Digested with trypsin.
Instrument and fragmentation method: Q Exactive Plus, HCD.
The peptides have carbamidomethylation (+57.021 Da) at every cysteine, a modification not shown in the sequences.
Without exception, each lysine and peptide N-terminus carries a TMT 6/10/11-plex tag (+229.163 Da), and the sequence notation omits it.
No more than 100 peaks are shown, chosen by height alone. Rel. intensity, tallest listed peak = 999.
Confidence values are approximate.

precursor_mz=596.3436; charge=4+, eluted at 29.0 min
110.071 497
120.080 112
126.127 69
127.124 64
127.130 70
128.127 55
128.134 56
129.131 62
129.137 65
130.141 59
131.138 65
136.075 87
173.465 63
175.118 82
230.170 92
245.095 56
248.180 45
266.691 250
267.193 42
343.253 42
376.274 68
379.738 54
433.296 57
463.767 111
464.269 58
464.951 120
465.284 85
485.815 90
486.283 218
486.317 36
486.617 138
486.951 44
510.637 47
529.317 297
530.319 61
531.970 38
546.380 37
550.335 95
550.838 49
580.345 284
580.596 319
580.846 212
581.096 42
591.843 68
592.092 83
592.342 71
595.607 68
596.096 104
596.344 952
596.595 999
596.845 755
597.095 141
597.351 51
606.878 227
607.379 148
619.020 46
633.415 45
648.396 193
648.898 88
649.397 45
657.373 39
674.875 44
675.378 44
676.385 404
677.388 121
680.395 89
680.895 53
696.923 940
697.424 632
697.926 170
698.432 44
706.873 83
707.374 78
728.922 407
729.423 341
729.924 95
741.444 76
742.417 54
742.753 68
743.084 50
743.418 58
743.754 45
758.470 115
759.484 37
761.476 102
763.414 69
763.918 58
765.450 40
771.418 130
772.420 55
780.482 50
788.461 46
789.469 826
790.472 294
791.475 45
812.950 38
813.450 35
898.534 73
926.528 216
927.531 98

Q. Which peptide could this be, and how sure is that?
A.
1. IADFLHPM[+15.9949]LELVPEKR (99%)

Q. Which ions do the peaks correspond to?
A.
110.07 imm(H)
120.08 imm(F)
126.13 reporter ion
127.12 reporter ion
127.13 reporter ion
128.13 reporter ion
128.13 reporter ion
129.13 reporter ion
129.14 reporter ion
130.14 reporter ion
131.14 reporter ion
175.12 y1
230.17 intact tag
245.10 PM[+15.9949] internal
266.69 y2 2+
267.19 y2 2+ isotope
343.25 b1
379.74 y4 2+
463.77 b6 2+
464.27 y13 4+
485.82 y6 2+
486.28 y10 3+
486.32 y6 2+ isotope
486.62 y10 3+ isotope
486.95 y10 3+ 2nd isotope
529.32 b3
530.32 b3 isotope
531.97 y11 3+
550.34 y7 2+
550.84 y7 2+ isotope
580.35 p-CH4SO 4+
580.60 p-CH4SO 4+ isotope
580.85 p-CH4SO 4+ 2nd isotope
581.10 p-CH4SO 4+ 3rd isotope
591.84 p-H2O 4+
592.09 p-NH3 4+
592.34 p-NH3 4+ isotope
596.34 p 4+
596.60 p 4+ isotope
596.85 p 4+ 2nd isotope
597.10 p 4+ 3rd isotope
606.88 y8 2+
607.38 y8 2+ isotope
648.40 y9-CH4SO 2+
648.90 y9-CH4SO 2+ isotope
649.40 y9-CH4SO 2+ 2nd isotope
676.39 b4
677.39 b4 isotope
680.40 y9 2+
680.90 y9 2+ isotope
696.92 y10-CH4SO 2+
697.42 y10-CH4SO 2+ isotope
697.93 y10-CH4SO 2+ 2nd isotope
698.43 y10-CH4SO 2+ 3rd isotope
706.87 b10 2+
707.37 b10 2+ isotope
728.92 y10 2+
729.42 y10 2+ isotope
729.92 y10 2+ 2nd isotope
741.44 y4-NH3
758.47 y4
761.48 a5
763.41 b11 2+
763.92 b11 2+ isotope
789.47 b5
790.47 b5 isotope
791.48 b5 2nd isotope
812.95 b12 2+
813.45 b12 2+ isotope
898.53 a6
926.53 b6
927.53 b6 isotope